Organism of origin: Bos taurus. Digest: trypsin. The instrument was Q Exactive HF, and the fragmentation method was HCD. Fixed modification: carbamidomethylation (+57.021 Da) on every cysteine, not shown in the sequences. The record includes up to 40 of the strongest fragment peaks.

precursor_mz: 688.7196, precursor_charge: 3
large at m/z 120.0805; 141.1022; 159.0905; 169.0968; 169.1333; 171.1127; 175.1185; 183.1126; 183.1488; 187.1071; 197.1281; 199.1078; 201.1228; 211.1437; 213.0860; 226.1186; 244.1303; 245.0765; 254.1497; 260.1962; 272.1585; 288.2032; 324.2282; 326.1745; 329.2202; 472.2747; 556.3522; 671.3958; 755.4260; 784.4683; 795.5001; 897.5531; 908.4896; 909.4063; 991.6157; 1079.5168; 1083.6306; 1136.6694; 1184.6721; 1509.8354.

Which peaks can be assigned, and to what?
  159.09 immonium W
  169.10 b2-H2O
  175.12 y1
  187.11 b2
  226.12 b3-H2O
  244.13 b3
  556.35 y5
  671.40 y6
  755.43 y13^2
  784.47 y7
  897.55 y8
  1083.63 y9
  1184.67 y10
  1509.84 y13

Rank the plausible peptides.
VSGLPTPDLTWLLDGKPVR - 0.99

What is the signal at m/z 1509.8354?
Ion: y13. m/z: 1509.8354. Corresponds to the last 13 residues (PDLTWLLDGKPVR), charge 1+.